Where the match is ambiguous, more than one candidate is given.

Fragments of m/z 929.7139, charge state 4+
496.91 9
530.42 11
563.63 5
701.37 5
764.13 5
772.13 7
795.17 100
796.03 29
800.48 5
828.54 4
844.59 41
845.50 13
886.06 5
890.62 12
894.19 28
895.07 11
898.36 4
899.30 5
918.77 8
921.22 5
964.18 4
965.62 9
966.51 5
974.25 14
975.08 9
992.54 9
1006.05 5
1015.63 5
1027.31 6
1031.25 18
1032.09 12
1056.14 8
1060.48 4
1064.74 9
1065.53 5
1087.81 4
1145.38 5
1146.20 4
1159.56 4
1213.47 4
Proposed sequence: IESSSSHVAEGETLDLNC[Carbamidomethyl]VVPGQAHAQVTWHK[TMT6plex] (90%)
Mods: carbamidomethylation on C18 and a TMT 6/10/11-plex tag on K32; Chemical formula: C157[13C]4H252N45[15N]O53S; Calculated monoisotopic mass: 3714.8263 Da; Precursor error: +0.0 ppm
Marked peaks: 795.17: y12^2, 844.59: y13^2, 894.19: y14^2, 1031.25: y16^2, 974.25: y15^2, 965.62: b18^2, 1064.74: b20^2, 1145.38: y18^2, 1006.05: b19-H2O^2, 800.48: y4, 1087.81: y17^2, 828.54: b16^2, 898.36: b9, 1213.47: b12

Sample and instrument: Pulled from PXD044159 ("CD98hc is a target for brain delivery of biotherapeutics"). In terms of species, the sample is from Homo sapiens. Digestion enzyme: trypsin. Instrument used: Orbitrap Fusion. Fragmentation used: CID. Fragment m/z values are accurate only to about 0.5.